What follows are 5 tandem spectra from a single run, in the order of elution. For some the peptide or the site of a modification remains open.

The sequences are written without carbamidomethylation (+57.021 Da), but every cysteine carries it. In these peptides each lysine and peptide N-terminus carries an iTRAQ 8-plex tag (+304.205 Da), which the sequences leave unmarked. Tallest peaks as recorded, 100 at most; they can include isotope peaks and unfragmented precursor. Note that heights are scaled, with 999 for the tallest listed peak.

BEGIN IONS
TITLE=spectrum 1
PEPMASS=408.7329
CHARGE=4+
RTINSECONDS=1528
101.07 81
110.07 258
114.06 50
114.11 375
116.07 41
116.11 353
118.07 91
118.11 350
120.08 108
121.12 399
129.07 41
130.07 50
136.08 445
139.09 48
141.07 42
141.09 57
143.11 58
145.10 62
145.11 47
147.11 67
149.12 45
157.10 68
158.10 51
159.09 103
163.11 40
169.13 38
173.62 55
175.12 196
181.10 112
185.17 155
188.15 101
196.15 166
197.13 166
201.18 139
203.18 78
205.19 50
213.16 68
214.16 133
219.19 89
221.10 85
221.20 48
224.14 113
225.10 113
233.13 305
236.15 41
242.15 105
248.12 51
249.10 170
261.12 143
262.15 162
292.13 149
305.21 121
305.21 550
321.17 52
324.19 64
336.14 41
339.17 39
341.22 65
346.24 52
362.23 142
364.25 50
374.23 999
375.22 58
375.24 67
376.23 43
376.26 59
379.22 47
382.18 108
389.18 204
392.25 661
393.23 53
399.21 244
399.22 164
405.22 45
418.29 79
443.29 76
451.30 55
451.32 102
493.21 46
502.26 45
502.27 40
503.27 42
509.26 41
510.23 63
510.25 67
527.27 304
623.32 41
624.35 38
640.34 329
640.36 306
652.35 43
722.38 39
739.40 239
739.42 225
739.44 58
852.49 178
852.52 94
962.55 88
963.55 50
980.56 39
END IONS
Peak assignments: 175.12 y1 +R, 262.15 y2 +S, 399.21 y3 +H, 527.27 y4 +Q, 640.36 y5 +L, 739.42 y6 +V, 852.52 y7 +L, 980.56 y8 +Q, 392.25 b1 +S, 652.35 b3 +PY, 158.10 y1-NH3, 382.18 y3-NH3, 509.26 y4-H2O, 510.23 y4-NH3, 623.32 y5-NH3, 962.55 y8-H2O, 364.25 a1, 341.22 int QLV, 389.18 int PYQ, 110.07 imm H, 136.08 imm Y, 305.21 intact tag, 114.11 reporter ion, 116.11 reporter ion, 118.11 reporter ion, 963.55 y8-H2O iso1
Peptide matches:
* SPYQLVLQHSR 0.99
Precursor mass error: -4.5 ppm
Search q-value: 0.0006
Organism: Felis catus

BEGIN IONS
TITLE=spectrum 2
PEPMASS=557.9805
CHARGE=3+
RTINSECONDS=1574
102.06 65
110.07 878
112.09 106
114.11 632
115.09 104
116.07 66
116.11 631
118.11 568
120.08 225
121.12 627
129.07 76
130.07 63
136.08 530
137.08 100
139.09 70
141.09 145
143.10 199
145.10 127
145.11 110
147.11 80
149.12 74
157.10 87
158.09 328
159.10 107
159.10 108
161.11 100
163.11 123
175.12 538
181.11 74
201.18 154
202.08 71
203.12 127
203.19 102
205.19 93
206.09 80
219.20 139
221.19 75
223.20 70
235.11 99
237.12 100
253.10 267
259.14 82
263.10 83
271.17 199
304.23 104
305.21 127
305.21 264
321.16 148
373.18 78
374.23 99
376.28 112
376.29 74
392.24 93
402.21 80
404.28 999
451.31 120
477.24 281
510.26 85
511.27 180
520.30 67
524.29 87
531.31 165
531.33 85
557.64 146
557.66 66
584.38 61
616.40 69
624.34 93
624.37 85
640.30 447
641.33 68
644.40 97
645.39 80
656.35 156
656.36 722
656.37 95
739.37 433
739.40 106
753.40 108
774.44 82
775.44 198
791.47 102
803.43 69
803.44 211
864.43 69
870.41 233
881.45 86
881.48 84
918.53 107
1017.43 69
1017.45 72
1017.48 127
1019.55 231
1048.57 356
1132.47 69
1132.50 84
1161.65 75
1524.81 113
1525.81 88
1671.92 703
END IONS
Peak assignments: none made
Peptide matches: no peptide assigned

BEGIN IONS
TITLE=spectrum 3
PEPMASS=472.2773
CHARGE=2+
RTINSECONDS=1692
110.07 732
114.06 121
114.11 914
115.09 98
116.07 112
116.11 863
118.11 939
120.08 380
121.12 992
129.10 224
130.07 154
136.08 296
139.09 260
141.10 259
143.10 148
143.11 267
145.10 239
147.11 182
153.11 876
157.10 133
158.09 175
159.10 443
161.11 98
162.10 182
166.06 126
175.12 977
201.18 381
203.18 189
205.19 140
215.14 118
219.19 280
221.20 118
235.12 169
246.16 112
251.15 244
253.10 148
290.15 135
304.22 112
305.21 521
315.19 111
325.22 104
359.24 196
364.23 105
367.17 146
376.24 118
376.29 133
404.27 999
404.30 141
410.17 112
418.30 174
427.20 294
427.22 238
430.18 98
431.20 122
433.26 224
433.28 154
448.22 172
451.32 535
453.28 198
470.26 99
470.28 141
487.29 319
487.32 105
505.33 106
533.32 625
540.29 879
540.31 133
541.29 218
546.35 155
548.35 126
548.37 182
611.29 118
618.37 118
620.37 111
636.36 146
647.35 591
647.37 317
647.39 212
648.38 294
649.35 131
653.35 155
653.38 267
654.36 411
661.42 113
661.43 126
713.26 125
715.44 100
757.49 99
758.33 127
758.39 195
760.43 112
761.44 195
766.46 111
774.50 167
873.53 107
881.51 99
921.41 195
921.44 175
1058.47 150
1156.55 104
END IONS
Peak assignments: none made
Peptide matches: unassigned

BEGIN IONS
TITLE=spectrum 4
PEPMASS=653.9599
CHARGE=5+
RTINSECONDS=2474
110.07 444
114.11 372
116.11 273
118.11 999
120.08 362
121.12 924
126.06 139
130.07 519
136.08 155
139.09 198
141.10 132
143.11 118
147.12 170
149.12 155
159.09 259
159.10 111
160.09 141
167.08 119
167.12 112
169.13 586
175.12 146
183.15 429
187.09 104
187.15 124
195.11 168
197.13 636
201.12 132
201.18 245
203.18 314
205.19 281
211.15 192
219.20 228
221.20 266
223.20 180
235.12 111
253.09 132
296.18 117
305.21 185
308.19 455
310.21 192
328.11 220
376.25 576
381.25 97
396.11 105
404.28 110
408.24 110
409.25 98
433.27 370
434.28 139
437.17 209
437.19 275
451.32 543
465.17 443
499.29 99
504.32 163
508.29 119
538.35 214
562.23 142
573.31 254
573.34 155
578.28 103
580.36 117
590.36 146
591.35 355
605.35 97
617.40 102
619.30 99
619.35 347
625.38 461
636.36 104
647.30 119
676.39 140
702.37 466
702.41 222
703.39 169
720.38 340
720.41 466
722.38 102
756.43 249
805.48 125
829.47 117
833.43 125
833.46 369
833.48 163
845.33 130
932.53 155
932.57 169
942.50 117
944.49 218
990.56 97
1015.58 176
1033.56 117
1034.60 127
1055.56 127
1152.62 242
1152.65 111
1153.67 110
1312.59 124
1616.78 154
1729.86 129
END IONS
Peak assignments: 451.32 y1 +K, 538.35 y2 +S, 625.38 y3 +S, 756.43 y4 +M, 942.50 y5 +W, 1055.56 y6 +L, 1152.65 y7 +P, 1616.78 y11, 1729.86 y12 +I, 376.25 b1 +A, 433.27 b2 +G, 619.35 b3 +W, 720.38 b4 +T, 833.48 b5 +I, 932.57 b6 +V, 636.36 y8-H2O²⁺, 1015.58 b7-H2O, 591.35 a3, 805.48 a5, 308.19 int PPI, 310.21 int IPV, 328.11 int PDD, 504.32 int PPIPV, 562.23 int PDDHP, 617.40 int PPIPVI, 110.07 imm H, 159.09 imm W, 305.21 intact tag, 114.11 reporter ion, 116.11 reporter ion, 118.11 reporter ion
Peptide matches:
* AGWTIVTPPIPVIPDDHPLWMSSK 0.99
Precursor mass error: -6.1 ppm
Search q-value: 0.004

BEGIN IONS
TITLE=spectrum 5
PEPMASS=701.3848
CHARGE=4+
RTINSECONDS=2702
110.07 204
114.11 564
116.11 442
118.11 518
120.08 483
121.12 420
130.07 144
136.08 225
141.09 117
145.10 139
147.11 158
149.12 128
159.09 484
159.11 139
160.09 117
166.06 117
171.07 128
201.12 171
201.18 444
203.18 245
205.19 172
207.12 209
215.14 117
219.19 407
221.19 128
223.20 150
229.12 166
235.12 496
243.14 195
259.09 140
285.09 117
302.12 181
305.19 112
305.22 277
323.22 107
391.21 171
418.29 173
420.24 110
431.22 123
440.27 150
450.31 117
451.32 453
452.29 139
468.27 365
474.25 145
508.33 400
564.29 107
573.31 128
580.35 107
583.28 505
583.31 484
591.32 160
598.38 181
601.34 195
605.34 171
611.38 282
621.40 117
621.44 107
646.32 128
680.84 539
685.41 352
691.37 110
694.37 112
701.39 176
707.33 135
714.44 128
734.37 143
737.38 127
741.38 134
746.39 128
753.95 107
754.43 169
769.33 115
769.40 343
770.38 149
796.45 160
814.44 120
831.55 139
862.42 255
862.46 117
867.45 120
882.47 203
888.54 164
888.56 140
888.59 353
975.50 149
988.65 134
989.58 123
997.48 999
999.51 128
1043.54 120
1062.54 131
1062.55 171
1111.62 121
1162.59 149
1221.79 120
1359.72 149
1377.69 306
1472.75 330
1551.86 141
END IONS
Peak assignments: 451.32 y1 +K, 508.33 y2 +G, 831.55 y5 +PLI, 888.59 y6 +G, 611.38 y9²⁺ +PHV, 753.95 y12²⁺ +DGI, 468.27 b1 +Y, 583.31 b2 +D, 882.47 b4 +WL, 997.48 b5 +D, 440.27 a1, 741.38 a3, 701.39 parent⁴⁺, 391.21 int PHVG, 601.34 int PHVGPL, 110.07 imm H, 136.08 imm Y, 159.09 imm W, 114.11 reporter ion, 116.11 reporter ion, 118.11 reporter ion, 160.09 imm W iso1
Peptide matches:
* YDWLDIWDGIPHVGPLIGK 0.90
Precursor mass error: -9.4 ppm
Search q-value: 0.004
Organism: Felis catus

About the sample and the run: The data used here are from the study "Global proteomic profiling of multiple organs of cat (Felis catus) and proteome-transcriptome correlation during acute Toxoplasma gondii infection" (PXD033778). Taxon: Felis catus. The sample: time: 7 days post-infection. Digestion enzyme: trypsin. Tandem mass spectra were obtained on TripleTOF 5600.